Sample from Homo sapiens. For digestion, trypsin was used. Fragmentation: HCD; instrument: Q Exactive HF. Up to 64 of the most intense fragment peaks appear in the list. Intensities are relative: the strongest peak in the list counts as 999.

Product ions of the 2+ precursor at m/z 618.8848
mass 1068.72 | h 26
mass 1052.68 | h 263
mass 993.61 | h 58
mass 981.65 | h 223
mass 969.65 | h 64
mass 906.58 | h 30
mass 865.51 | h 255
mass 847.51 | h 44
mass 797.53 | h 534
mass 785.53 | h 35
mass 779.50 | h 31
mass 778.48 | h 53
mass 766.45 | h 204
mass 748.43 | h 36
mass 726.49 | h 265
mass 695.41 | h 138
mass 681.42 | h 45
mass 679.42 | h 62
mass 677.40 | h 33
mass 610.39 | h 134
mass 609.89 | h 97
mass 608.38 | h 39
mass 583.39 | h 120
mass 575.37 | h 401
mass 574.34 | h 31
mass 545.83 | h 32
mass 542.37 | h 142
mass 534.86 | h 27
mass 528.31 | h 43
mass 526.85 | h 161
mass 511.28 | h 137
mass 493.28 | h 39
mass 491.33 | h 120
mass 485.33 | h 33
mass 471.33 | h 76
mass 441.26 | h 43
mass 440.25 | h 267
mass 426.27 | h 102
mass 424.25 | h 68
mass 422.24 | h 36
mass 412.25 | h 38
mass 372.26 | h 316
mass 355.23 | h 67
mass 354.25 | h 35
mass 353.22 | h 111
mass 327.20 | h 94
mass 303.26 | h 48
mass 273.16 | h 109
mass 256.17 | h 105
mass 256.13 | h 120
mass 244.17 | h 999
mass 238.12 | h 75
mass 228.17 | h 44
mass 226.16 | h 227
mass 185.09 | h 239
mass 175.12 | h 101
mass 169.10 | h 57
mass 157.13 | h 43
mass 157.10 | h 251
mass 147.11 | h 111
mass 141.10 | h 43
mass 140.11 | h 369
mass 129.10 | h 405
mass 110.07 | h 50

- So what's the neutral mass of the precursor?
  Taking the proton mass 1.00728 off the m/z and then multiplying by 2 gives 1235.755 Da.

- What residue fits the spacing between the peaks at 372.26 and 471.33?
  It works out to 99.07, which fits valine (V) (residue mass 99.07).

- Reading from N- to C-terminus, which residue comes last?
  K, that is, lysine.

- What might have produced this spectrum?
  SPAK(prop)AK(prop)AVKPK, fairly high, 90%

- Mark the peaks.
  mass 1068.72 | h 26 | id unassigned
mass 1052.68 | h 263 | id y(9)
mass 993.61 | h 58 | id b(9)
mass 981.65 | h 223 | id y(8)
mass 969.65 | h 64 | id unassigned
mass 906.58 | h 30 | id unassigned
mass 865.51 | h 255 | id b(8)
mass 847.51 | h 44 | id b(8)-H2O
mass 797.53 | h 534 | id y(7)
mass 785.53 | h 35 | id unassigned
mass 779.50 | h 31 | id unassigned
mass 778.48 | h 53 | id unassigned
mass 766.45 | h 204 | id b(7)
mass 748.43 | h 36 | id b(7)-H2O
mass 726.49 | h 265 | id y(6)
mass 695.41 | h 138 | id b(6)
mass 681.42 | h 45 | id unassigned
mass 679.42 | h 62 | id int(PAK(prop)AK(prop)A)
mass 677.40 | h 33 | id b(6)-H2O
mass 610.39 | h 134 | id precursor-H2O²⁺ 13C
mass 609.89 | h 97 | id precursor-H2O²⁺
mass 608.38 | h 39 | id int(PAK(prop)AK(prop))
mass 583.39 | h 120 | id unassigned
mass 575.37 | h 401 | id y(10)²⁺
mass 574.34 | h 31 | id unassigned
mass 545.83 | h 32 | id b(10)²⁺
mass 542.37 | h 142 | id y(5)
mass 534.86 | h 27 | id unassigned
mass 528.31 | h 43 | id unassigned
mass 526.85 | h 161 | id y(9)²⁺
mass 511.28 | h 137 | id unassigned
mass 493.28 | h 39 | id b(5)-H2O
mass 491.33 | h 120 | id y(8)²⁺
mass 485.33 | h 33 | id unassigned
mass 471.33 | h 76 | id y(4)
mass 441.26 | h 43 | id unassigned
mass 440.25 | h 267 | id b(4)
mass 426.27 | h 102 | id int(AK(prop)AV)
mass 424.25 | h 68 | id b(8)-H2O²⁺
mass 422.24 | h 36 | id b(4)-H2O
mass 412.25 | h 38 | id a(4)
mass 372.26 | h 316 | id y(3)
mass 355.23 | h 67 | id y(3)-NH3
mass 354.25 | h 35 | id y(3)-H2O
mass 353.22 | h 111 | id int(PAK(prop))
mass 327.20 | h 94 | id int(AK(prop)A)
mass 303.26 | h 48 | id unassigned
mass 273.16 | h 109 | id unassigned
mass 256.17 | h 105 | id int(AK(prop))
mass 256.13 | h 120 | id b(3)
mass 244.17 | h 999 | id y(2)
mass 238.12 | h 75 | id b(3)-H2O
mass 228.17 | h 44 | id int(VK)
mass 226.16 | h 227 | id y(2)-H2O
mass 185.09 | h 239 | id b(2)
mass 175.12 | h 101 | id unassigned
mass 169.10 | h 57 | id int(PA)
mass 157.13 | h 43 | id unassigned
mass 157.10 | h 251 | id a(2)
mass 147.11 | h 111 | id y(1)
mass 141.10 | h 43 | id int(PA-CO)
mass 140.11 | h 369 | id unassigned
mass 129.10 | h 405 | id y(1)-H2O
mass 110.07 | h 50 | id unassigned

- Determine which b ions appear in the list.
  b2, b3, b4, b6, b7, b8, b9 and b10.

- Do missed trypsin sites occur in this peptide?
  No missed cleavages.

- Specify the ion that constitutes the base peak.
  m/z 244.17 is labelled y(2), which refers to the last 2 residues (PK), charge 1+.

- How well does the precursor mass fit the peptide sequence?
  The theoretical m/z is 618.8874, which gives an error of -4.1 ppm.